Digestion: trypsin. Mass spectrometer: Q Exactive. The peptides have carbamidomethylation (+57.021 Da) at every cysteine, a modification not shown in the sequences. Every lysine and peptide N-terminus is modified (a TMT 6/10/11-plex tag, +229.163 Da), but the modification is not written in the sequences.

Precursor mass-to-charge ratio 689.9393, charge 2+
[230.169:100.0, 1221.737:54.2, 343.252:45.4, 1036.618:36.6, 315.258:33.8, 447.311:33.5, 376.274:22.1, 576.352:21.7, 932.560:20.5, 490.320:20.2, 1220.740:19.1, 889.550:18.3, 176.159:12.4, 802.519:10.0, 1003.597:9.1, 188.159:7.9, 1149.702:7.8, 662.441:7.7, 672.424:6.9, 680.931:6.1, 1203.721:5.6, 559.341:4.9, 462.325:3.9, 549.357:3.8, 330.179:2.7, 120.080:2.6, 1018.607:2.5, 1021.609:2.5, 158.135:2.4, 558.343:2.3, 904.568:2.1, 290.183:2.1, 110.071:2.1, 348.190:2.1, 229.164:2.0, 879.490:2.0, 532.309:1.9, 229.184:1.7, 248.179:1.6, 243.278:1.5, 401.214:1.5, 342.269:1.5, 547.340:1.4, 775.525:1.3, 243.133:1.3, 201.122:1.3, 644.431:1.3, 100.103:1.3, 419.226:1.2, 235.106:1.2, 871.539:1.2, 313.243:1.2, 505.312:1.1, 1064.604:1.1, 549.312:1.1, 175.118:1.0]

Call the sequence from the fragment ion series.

Since the precursor at m/z 689.9393 has charge 2+, its neutral mass is 1377.864 Da.

Reading the y ions from the C-terminus, with water plus a proton (19.018) as the start:
y1 376.274: +357.256 = K(+229.16)
y2 447.311: +71.037 = A
y3 576.352: +129.041 = E
y5 802.519: +226.167 = perhaps L/I + L/I
y6 889.550: +87.031 = S
y7 1036.618: +147.068 = F
MH+ minus the last y ion: 342.25 = L/I with the terminal +229.16

For the b series, read from the N-terminus and start from a proton (1.007):
b1 343.252: +342.245 = L/I with the terminal +229.16
b2 490.320: +147.068 = F
b 932.560: +442.240 = a gap, not read here
b 1003.597: +71.037 = A
MH+ - H2O - last b ion: 357.26 = K(+229.16)

What the steps support is LFS[gap 226.167]EAK; they leave the rest open. I and L are not distinguished.

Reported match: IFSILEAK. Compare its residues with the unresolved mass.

226.167 = IL (calculated 226.168)
Peptide mass: 1377.864 Da (calculated).

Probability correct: 98%
Peak assignments: 230.169 is whole tag; 343.252 is b1; 1036.618 is y7; 315.258 is a1; 447.311 is y2; 376.274 is y1; 576.352 is y3; 932.560 is b6; 490.320 is b2; 889.550 is y6; 802.519 is y5; 1003.597 is b7; 672.424 is b4-H2O; 680.931 is parent-H2O++; 559.341 is b3-H2O; 462.325 is a2; 549.357 is a3; 330.179 is FSI-H2O internal; 120.080 is F immonium; 1018.607 is y7-H2O; 558.343 is y3-H2O; 904.568 is a6; 348.190 is FSI internal; 243.133 is LE internal; 201.122 is SI internal; 235.106 is FS internal; 871.539 is y6-H2O